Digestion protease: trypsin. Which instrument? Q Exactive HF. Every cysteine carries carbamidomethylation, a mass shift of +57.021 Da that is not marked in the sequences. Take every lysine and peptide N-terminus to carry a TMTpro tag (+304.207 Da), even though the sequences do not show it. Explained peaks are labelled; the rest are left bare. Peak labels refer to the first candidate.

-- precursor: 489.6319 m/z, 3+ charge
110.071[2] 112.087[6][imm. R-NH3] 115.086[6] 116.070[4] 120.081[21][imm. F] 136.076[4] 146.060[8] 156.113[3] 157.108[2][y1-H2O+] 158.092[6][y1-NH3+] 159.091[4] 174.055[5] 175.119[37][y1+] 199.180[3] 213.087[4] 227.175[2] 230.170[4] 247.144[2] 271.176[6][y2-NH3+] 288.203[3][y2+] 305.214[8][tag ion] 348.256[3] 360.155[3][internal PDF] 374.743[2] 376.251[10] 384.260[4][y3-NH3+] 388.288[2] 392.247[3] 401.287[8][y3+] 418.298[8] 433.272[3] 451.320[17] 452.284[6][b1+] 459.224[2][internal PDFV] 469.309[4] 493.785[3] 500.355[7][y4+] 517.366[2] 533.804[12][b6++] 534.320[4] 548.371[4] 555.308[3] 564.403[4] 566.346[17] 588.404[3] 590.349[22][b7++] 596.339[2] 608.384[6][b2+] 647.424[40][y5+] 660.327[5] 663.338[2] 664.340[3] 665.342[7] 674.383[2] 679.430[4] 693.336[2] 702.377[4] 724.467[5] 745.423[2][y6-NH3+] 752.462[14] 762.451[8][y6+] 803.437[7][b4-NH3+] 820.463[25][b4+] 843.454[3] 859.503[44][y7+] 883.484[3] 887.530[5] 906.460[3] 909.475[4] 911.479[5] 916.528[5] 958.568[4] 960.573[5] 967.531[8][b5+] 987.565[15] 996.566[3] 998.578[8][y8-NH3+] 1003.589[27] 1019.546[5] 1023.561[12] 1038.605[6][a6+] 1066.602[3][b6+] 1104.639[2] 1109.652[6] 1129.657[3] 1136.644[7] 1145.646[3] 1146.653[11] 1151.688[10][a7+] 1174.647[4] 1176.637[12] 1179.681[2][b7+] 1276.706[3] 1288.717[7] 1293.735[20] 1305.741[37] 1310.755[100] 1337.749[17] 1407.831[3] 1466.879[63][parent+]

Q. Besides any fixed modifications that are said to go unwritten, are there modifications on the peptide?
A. The answer is no.

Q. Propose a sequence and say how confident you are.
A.
  FRPDFVLIR (99%)

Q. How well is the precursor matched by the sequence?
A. Calculated m/z 489.6316 implies an error of +0.6 ppm.